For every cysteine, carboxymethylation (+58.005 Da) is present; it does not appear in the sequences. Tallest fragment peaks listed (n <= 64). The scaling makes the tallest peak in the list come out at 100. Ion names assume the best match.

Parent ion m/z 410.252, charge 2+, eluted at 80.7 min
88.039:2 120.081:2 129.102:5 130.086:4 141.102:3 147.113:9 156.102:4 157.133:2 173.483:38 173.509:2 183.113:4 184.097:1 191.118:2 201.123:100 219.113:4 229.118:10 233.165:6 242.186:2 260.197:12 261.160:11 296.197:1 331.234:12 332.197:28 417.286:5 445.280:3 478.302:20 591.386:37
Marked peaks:
- a1, 88.039
- imm F, 120.081
- y1-H2O, 129.102
- y1-NH3, 130.086
- y1, 147.113
- internal-FA-CO, 191.118
- a2, 201.123
- internal-FA, 219.113
- b2, 229.118
- internal-IF-CO, 233.165
- y2-H2O, 242.186
- y2, 260.197
- internal-IF, 261.160
- y5(2+), 296.197
- y3, 331.234
- internal-IFA, 332.197
- internal-IIFA, 445.280
- y4, 478.302
- y5, 591.386
Likeliest peptide: DIIFAIK
Conf.: 98%
Molecular formula: C40H66N8O10 | Calculated monoisotopic mass: 818.4902 Da | Intensity explained: 82% | Cleavages seen: 5 of 6 | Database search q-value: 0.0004 | Neutral mass: 818.489 Da

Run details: Taxonomy: Sus scrofa. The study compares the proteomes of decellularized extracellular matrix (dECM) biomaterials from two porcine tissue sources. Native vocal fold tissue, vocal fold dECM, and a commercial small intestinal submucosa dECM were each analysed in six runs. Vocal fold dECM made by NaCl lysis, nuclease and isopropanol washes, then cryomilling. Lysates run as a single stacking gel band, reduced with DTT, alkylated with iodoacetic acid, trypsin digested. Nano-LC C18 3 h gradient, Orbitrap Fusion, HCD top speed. Recorded for this sample: material: vocal fold; treatment: decellularized. Proteins were cut into peptides with trypsin. For these measurements the instrument was Orbitrap Fusion.